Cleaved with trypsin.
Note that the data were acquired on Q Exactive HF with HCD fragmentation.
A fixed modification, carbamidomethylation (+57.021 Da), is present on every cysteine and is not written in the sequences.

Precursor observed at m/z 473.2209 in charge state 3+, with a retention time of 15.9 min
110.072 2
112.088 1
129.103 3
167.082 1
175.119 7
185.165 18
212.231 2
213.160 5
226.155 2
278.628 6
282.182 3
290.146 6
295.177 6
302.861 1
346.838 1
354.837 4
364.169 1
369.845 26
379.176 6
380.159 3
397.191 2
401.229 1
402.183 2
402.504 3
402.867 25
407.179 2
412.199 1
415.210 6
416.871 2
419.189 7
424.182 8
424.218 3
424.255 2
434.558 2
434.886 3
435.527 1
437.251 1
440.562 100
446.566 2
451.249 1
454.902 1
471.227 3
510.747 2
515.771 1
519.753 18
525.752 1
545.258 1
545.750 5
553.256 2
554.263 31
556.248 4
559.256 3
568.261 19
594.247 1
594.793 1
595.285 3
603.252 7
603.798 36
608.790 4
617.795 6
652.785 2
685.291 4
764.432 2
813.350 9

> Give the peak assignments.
{"y1 +R": 175.12, "y2 +D": 290.15, "y3 +E": 419.19, "y4 +H": 556.25, "y4 2+": 278.63, "y5 +E": 685.29, "y6 +Q": 813.35, "y6 2+": 407.18, "y7 2+ +K": 471.23, "y8 2+ +P": 519.75, "y8 3+": 346.84, "y9 2+ +S(+79.97)": 603.25, "y9 3+": 402.50, "y10 2+ +V": 652.79, "y10 3+": 435.53, "b2 +IV": 213.16, "b3 +S(+79.97)": 380.16, "y8-H2O 2+": 510.75, "y9-H3PO4 2+": 554.26, "y9-H2O 2+": 594.25, "y10-H3PO4 2+": 603.80, "b3-H3PO4": 282.18, "b7-H3PO4": 764.43, "b8-H3PO4 2+": 451.25, "b9-H3PO4 2+": 515.77, "a2": 185.17, "parent-H3PO4 3+": 440.56, "int(PK)": 226.16, "imm(H)": 110.07, "imm(R-NH3)": 112.09}

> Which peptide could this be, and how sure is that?
IVS(+79.97)PKQEHEDR
Match confidence: confident, 99%